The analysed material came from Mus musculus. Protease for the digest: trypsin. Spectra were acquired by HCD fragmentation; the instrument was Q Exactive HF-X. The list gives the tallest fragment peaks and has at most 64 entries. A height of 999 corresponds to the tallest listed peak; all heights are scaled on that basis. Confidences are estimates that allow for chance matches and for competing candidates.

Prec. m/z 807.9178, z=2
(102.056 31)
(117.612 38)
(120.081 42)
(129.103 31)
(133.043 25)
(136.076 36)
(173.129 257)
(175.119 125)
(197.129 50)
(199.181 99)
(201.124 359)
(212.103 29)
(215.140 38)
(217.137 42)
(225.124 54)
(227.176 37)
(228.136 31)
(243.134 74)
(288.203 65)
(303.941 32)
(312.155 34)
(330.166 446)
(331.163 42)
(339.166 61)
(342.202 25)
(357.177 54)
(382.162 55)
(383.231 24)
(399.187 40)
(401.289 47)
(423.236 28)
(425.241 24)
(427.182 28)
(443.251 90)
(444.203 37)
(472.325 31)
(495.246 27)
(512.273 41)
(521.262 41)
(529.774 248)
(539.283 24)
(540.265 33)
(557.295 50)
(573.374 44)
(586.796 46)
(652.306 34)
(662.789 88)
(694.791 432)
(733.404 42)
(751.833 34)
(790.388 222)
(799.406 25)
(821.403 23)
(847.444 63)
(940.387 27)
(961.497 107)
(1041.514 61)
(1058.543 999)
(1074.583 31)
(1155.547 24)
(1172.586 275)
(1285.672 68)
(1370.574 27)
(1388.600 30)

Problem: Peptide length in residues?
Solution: Number of residues: 14.

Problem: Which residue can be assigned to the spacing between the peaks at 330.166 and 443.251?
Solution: The step is 113.085; leucine or isoleucine (L/I) has residue mass 113.084 and matches it.

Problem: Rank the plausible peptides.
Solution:
1. SLELNPNNC[Carbamidomethyl]TALLR [99%]

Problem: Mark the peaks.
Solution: 175.119 = y(1)+; 288.203 = y(2)+; 401.289 = y(3)+; 472.325 = y(4)+; 573.374 = y(5)+; 733.404 = y(6)+; 847.444 = y(7)+; 961.497 = y(8)+; 1058.543 = y(9)+; 529.774 = y(9)++; 1172.586 = y(10)+; 586.796 = y(10)++; 1285.672 = y(11)+; 201.124 = b(2)+; 330.166 = b(3)+; 443.251 = b(4)+; 557.295 = b(5)+; 1041.514 = y(9)-NH3+; 521.262 = y(9)-NH3++; 312.155 = b(3)-H2O+; 425.241 = b(4)-H2O+; 539.283 = b(5)-H2O+; 540.265 = b(5)-NH3+; 173.129 = a(2)+; 799.406 = parent-NH3++; 199.181 = int(LL-CO); 212.103 = int(NP); 215.140 = int(LE-CO); 225.124 = int(LE-H2O); 227.176 = int(LL); 228.136 = int(LN); 243.134 = int(LE); 339.166 = int(ELN-H2O); 357.177 = int(ELN); 102.056 = E immonium; 133.043 = C(cam) immonium

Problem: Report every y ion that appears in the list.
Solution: y1, y2, y3, y4, y5, y6, y7, y8, y9, y10 and y11.